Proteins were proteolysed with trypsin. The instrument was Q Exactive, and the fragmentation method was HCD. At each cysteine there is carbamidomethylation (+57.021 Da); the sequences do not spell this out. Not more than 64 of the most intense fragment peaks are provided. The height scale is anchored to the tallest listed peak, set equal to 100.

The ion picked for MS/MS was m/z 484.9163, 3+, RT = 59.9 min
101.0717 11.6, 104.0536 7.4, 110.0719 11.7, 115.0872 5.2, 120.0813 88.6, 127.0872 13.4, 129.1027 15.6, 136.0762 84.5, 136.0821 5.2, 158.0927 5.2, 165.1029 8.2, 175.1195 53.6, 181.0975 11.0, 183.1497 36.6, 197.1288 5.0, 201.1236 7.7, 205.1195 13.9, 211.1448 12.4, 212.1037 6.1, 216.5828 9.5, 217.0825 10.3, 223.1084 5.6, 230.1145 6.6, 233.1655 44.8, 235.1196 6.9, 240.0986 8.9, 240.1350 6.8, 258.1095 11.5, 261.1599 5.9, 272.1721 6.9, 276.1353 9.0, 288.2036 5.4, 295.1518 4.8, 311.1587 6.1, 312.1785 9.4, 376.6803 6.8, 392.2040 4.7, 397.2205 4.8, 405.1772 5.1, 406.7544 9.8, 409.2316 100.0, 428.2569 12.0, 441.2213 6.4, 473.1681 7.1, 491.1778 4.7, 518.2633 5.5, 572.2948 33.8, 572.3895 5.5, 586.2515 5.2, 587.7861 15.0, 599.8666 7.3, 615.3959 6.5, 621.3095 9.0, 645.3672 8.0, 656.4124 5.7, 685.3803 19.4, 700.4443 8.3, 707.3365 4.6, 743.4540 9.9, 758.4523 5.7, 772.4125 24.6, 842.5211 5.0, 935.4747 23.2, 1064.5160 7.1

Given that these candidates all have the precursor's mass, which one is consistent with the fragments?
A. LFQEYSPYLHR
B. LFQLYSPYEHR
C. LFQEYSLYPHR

LFQEYSLYPHR (C). Number of matched b and y ions: 8 for A, 5 for B and 11 for C.

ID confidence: high, 99%
Peak assignments:
101.0717 → imm Q
110.0719 → imm H
120.0813 → imm F
136.0762 → imm Y
158.0927 → y1-NH3
175.1195 → y1
201.1236 → internal SL
205.1195 → y3++
230.1145 → internal QE-CO
233.1655 → a2
235.1196 → internal PH
240.0986 → internal QE-H2O
258.1095 → internal QE
261.1599 → b2
276.1353 → internal FQ
295.1518 → y2-NH3
312.1785 → y2
392.2040 → y3-NH3
405.1772 → internal FQE
409.2316 → y3
518.2633 → b4
572.2948 → y4
587.7861 → y9-H2O++
685.3803 → y5
772.4125 → y6
935.4747 → y7
1064.5160 → y8